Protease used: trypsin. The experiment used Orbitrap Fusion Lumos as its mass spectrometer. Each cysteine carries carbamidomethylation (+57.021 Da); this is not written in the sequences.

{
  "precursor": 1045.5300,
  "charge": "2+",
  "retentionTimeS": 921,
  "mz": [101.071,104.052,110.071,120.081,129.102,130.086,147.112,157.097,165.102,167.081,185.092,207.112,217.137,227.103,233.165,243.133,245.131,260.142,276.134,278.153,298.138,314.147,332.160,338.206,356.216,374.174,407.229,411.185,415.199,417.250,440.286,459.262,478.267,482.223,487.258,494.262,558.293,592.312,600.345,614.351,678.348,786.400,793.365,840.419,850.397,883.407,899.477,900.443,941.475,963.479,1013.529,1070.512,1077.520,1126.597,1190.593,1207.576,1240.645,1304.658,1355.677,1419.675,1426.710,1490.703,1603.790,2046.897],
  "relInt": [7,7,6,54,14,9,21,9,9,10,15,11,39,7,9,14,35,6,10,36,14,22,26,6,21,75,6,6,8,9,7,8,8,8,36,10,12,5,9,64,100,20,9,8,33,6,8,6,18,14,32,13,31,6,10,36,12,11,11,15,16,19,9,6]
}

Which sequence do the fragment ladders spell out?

The precursor at m/z 1045.5300, charge 2+, has a neutral mass of 2089.045 Da.

y ladder from the C-terminus, baseline water + proton = 19.018:
y1 147.112: +128.094 = K
y3 407.229: +260.117 = possibly L/I + M(+15.99), or P + Y
y4 494.262: +87.033 = S
y6 678.348: +184.086 = possibly P + S
y7 793.365: +115.017 = D
y8 850.397: +57.032 = G
y9 963.479: +113.082 = L/I
y10 1077.520: +114.041 = N
y11 1190.593: +113.073 = L/I
y13 1419.675: +229.082 = possibly D + N
y14 1490.703: +71.028 = A
y15 1603.790: +113.087 = L/I
From: last y ion; to: whole peptide (MH+); difference: 486.26 = an unread stretch

From a start of one proton (1.007), the b ions read from the N-terminal end:
b2 245.131: +244.124 = possibly F + P, or L/I + M
b3 374.174: +129.043 = E
b4 487.258: +113.084 = L/I
b5 600.345: +113.087 = L/I
b7 786.400: +186.055 = possibly A + D, or E + G
b8 900.443: +114.043 = N
b9 1013.529: +113.086 = L/I
b11 1240.645: +227.116 = possibly L/I + N, or Q + V

Joining the ladders at b 786.400 and y 1419.675: 115.02 = D

Result: [gap 244.124]ELLADNLNLGD[gap 184.086]S[gap 260.117]K, incomplete where a mass is shown. Read L as L or I.

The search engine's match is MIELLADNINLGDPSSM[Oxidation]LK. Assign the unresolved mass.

244.124: MI, 244.125 by calculation
184.086: PS, 184.085 by calculation
260.117: M[Oxidation]L, 260.119 by calculation
Calculated mass 2089.044 Da; observed 2089.045 Da.

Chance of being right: 99%
What each peak is:
147.112	y1
407.229	y3
494.262	y4
678.348	y6
793.365	y7
850.397	y8
963.479	y9
1077.520	y10
1190.593	y11
1304.658	y12
1419.675	y13
1490.703	y14
1603.790	y15
245.131	b2
374.174	b3
487.258	b4
600.345	b5
786.400	b7
900.443	b8
1013.529	b9
1240.645	b11
129.102	y1-H2O
130.086	y1-NH3
614.351	y6-CH4SO
899.477	y9-CH4SO
1355.677	y13-CH4SO
1426.710	y14-CH4SO
883.407	b8-NH3
217.137	a2
459.262	a4
157.097	int PS-CO
167.081	int PS-H2O
185.092	int PS
243.133	int IE
338.206	int IEL-H2O
356.216	int IEL
104.052	immonium M